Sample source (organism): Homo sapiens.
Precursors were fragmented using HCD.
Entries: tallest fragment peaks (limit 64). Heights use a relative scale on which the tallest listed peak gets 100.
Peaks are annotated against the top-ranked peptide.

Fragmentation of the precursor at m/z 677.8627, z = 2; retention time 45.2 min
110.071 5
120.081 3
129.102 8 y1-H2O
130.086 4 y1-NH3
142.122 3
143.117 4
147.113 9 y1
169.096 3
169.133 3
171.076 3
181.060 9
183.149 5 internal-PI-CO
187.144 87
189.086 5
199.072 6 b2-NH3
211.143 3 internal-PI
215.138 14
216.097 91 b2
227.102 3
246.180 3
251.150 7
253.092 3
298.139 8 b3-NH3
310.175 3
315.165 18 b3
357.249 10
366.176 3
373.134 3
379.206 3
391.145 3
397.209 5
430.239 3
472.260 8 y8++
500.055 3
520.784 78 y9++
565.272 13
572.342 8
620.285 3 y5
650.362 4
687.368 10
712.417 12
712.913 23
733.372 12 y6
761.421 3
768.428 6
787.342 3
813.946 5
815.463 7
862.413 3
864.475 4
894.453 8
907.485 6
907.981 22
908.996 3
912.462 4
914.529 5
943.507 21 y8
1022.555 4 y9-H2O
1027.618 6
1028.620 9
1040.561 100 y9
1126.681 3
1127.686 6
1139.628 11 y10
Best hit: SQVPPILQETDK
Certainty: firm
Not ruled out: none found
PTMs: none; Theoretical neutral mass: 1353.7140 Da; Order taken from the database: S1-Q2, P5-I6, Q8-D11